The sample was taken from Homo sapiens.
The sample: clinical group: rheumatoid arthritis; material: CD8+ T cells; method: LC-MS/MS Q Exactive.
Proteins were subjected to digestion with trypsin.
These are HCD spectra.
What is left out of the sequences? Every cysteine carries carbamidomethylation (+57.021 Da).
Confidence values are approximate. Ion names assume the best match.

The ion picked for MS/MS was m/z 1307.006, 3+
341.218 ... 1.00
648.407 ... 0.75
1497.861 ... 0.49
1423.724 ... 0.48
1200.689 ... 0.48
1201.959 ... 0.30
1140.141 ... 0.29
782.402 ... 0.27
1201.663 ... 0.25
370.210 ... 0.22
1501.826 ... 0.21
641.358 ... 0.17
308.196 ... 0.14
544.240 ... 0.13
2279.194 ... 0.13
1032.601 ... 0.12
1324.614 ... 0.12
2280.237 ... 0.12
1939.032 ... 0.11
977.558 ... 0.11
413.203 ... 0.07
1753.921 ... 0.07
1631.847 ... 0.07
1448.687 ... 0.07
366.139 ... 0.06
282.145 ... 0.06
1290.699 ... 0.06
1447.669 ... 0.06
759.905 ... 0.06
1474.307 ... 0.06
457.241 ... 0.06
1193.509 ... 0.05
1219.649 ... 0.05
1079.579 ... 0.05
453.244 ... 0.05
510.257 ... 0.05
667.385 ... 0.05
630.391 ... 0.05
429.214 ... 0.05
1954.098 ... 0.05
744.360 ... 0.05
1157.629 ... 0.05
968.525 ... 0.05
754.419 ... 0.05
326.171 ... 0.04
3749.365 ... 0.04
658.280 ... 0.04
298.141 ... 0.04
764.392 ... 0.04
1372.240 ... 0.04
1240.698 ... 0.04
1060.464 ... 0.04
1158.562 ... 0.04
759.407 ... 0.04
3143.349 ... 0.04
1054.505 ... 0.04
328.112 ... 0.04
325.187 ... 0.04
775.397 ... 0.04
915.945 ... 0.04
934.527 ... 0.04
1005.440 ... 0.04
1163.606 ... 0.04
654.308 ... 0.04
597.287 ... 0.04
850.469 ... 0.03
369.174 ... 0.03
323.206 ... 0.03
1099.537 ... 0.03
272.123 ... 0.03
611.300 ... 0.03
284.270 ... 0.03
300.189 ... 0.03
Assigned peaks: y3 = 341.218 | y6 = 648.407 | y15 = 1497.861 | y12 = 1200.689 | y23²⁺ = 1140.141 | int PSGK = 370.210 | int LPP = 308.196 | int PPSFD = 544.240 | y10 = 1032.601 | y20²⁺ = 977.558 | b4 = 413.203 | int SPP = 282.145 | y26²⁺ = 1290.699 | b5 = 510.257 | int PPSF = 429.214 | y20 = 1954.098 | b7 = 744.360 | int PLD = 326.171 | int PPSFDN = 658.280 | b3-H2O = 298.141 | y27²⁺ = 1372.240 | b6 = 597.287 | int SPPS = 369.174 | y3-H2O = 323.206 | int SPS = 272.123
Plausible peptides:
#1 LDSPPSFDNTTYTSLPLDSPSGKPSLPAPSSLPPLPPK with an M+1 precursor [very likely]
Elemental formula: C178H277N41O58
Explained intensity: 53%
Source protein: Trem-like transcript 1 protein (TREML1, Q86YW5)
Location: 234-271
Protein's organism: Homo sapiens
Observed mass: 3917.996 Da (M+1 peak)
Residues whose order the peaks leave open: L1-P4, D8-T11, T13-L15, P16-D18, S19-K23, P24-L26, P27-A28, P29-L32, P33-L35, P36-K38